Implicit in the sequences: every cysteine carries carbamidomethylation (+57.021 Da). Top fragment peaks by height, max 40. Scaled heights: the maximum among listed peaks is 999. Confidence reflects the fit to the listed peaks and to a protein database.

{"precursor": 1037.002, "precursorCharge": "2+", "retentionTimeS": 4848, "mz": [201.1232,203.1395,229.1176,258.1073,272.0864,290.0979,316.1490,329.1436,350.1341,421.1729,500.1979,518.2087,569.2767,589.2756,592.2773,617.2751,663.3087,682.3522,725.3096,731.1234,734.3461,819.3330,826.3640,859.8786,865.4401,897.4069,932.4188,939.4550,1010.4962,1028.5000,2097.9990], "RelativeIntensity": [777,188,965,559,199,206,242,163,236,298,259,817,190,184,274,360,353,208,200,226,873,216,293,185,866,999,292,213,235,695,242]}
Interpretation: VESSDVSDLLYK(+114.04)YGEAAL
Confidence: secure
Other candidates: nothing close
Modifications: a diglycine remnant of ubiquitin on K12 | Formula: C91H141N21O34 | Calculated mass: 2071.9950 Da | Bond coverage: 9 of 17 | From protein: Proteasome subunit beta type-8 (Psmb8, P28063) | Location: 259-276 | Species: Mus musculus | Neutral mass: 2071.989 Da | Order not shown by the fragments: V1-E2, S4-D5, S7-D8, K12-A16, A17-L18
Identified fragments:
  203.14 y2
  865.44 y7
  1028.50 y8
  229.12 b2
  316.15 b3
  518.21 b5
  617.28 b6
  819.33 b8
  932.42 b9
  1010.50 y8-H2O
  500.20 b5-H2O
  201.12 a2
  258.11 int(GEA)
  272.09 int(SSD-H2O)
  290.10 int(SSD)
  329.14 int(GEAA)
  350.13 int(YGE)
  421.17 int(YGEA)
  682.35 int(LYK(+114.04)Y)

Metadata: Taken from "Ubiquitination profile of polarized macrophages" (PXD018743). Species of origin: Mus musculus. Recorded for this sample: material: macrophages; treatment: vehicle (PBS); extract: K-ε-GG ubiquitin remnant peptide enrichment. Digestion: trypsin. The instrument was Q Exactive, and the fragmentation method was HCD.